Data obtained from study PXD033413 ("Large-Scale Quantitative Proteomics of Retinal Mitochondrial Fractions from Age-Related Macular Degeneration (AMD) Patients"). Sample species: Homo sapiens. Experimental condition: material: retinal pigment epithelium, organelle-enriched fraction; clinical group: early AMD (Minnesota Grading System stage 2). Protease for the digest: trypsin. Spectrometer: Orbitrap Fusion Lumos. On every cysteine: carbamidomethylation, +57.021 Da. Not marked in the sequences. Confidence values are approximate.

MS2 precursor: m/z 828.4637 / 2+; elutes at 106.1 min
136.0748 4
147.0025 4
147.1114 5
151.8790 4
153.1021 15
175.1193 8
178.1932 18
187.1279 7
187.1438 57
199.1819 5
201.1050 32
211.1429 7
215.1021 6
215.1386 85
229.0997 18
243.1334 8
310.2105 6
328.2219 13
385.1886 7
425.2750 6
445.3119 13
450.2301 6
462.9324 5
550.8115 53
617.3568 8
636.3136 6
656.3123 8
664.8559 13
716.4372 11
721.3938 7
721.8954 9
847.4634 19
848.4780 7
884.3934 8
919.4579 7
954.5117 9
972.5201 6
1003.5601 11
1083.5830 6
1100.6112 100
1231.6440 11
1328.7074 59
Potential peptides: {"TLLPMPGVMVGDIGKK": "99%"}
Molecular formula: C74H130N18O20S2; Matched intensity: 80%; Backbone bonds with an ion: 10 of 15; Protein match: Peroxisomal acyl-coenzyme A oxidase 3 (ACOX3, O15254); Observed mass: 1654.913 Da
Ions assigned:
147.1114 y_1 +K
445.3119 y_4 +IGK
617.3568 y_6 +GD
716.4372 y_7 +V
847.4634 y_8 +M
1003.5601 y_10 +GV
1100.6112 y_11 +P
550.8115 y_11++
1231.6440 y_12 +M
1328.7074 y_13 +P
664.8559 y_13++
721.3938 y_14++ +L
215.1386 b_2 +TL
328.2219 b_3 +L
425.2750 b_4 +P
1083.5830 y_11-NH3
310.2105 b_3-H2O
187.1438 a_2
201.1050 int PM-CO
211.1429 int LP
229.0997 int PM
385.1886 int MPGV
721.8954 y_14++ M+1